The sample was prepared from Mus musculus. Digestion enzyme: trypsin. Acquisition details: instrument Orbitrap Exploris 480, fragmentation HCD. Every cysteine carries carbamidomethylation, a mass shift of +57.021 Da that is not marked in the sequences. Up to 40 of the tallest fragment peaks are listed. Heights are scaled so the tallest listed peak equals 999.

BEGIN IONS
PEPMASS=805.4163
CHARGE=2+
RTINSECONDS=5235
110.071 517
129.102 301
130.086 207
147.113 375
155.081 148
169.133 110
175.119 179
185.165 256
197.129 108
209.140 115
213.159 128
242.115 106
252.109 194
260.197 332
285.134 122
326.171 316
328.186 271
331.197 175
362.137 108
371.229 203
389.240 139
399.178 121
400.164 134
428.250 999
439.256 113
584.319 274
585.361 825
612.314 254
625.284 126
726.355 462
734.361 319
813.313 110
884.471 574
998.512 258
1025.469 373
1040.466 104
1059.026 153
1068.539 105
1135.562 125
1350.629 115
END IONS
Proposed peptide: VIDFHNPSDPVEIK (confidence 99%)
Elemental formula: C73H112N18O23; Precursor mass error: +2.0 ppm; Protein's organism: Mus musculus
What each peak is:
* 110.071 = H immonium
* 129.102 = y1-H2O
* 130.086 = y1-NH3
* 147.113 = y1
* 169.133 = PV-CO internal
* 185.165 = a2
* 197.129 = PV internal
* 213.159 = b2
* 252.109 = HN internal
* 260.197 = y2
* 285.134 = FH internal
* 326.171 = PVE internal
* 328.186 = b3
* 371.229 = y3-H2O
* 389.240 = y3
* 399.178 = FHN internal
* 400.164 = DFH internal
* 439.256 = PVEI internal
* 584.319 = a5
* 585.361 = y5
* 612.314 = b5
* 625.284 = PSDPVE internal
* 726.355 = b6
* 884.471 = y8
* 998.512 = y9
* 1025.469 = b9
* 1350.629 = b12